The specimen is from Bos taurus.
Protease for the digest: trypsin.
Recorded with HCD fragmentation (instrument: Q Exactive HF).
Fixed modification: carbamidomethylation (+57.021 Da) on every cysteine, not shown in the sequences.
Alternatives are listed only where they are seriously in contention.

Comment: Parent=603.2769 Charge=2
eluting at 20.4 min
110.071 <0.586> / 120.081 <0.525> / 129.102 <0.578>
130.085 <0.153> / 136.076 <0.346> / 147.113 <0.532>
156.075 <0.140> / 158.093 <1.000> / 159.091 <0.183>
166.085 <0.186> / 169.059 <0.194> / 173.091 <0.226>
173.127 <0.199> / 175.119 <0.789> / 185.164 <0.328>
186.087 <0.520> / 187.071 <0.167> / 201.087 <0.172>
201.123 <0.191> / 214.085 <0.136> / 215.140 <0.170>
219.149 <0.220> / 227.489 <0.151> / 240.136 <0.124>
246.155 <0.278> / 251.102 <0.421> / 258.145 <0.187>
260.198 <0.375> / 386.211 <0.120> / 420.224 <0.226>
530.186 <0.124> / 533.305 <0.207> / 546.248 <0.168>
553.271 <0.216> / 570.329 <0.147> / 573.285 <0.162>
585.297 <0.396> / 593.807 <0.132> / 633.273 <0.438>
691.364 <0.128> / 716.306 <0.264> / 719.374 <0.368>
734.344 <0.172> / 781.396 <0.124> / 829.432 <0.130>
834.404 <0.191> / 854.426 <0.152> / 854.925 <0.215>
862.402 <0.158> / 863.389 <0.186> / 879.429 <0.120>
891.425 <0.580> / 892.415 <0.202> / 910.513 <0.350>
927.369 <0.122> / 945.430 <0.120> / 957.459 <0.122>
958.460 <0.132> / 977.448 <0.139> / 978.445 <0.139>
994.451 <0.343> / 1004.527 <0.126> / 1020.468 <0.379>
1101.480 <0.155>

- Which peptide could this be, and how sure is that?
  NAEGDGELCIK
ID confidence: almost certain, 99%

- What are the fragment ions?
    147.113 y1
  260.198 y2
  420.224 y3
  719.374 y6
  834.404 y7
  891.425 y8
  1020.468 y9
  186.087 b2
  129.102 y1-H2O
  130.085 y1-NH3
  169.059 b2-NH3
  158.093 a2

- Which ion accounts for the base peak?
  The ion at m/z 158.093 is a2, corresponding to the first 2 residues (NA), charge 1+, minus CO.

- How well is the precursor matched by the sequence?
  Referenced to the computed m/z of 603.2770, the error is -0.1 ppm.